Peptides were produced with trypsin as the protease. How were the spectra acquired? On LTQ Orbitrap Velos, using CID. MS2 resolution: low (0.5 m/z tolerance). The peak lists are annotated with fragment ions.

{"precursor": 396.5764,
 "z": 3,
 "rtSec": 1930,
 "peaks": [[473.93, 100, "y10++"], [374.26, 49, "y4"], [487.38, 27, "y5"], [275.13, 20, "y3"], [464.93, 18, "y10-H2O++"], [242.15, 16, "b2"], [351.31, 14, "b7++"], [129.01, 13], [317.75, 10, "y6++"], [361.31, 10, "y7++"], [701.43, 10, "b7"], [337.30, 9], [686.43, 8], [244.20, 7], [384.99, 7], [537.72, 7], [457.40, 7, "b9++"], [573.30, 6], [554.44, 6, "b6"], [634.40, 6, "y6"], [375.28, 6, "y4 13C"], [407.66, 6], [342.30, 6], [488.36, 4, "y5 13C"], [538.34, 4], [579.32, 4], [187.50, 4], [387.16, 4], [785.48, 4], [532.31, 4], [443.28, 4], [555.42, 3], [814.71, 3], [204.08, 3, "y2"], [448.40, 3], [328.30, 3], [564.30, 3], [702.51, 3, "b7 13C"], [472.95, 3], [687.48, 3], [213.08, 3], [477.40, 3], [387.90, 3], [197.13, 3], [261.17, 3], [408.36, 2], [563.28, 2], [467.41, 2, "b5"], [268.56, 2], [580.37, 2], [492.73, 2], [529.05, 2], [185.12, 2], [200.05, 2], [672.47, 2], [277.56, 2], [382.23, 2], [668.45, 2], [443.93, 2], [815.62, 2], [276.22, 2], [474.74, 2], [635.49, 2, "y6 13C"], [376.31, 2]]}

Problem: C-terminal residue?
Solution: K, that is, lysine.

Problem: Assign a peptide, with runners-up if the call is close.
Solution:
1. LKPGASFLVAGK	0.99

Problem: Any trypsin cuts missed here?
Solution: No.

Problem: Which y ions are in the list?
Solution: y2, y3, y4, y5, y6, y7 and y10.

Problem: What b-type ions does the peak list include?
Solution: b2, b5, b6, b7 and b9.

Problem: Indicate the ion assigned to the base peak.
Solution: It is y10++ at m/z 473.93: the last 10 residues (PGASFLVAGK), charge 2+.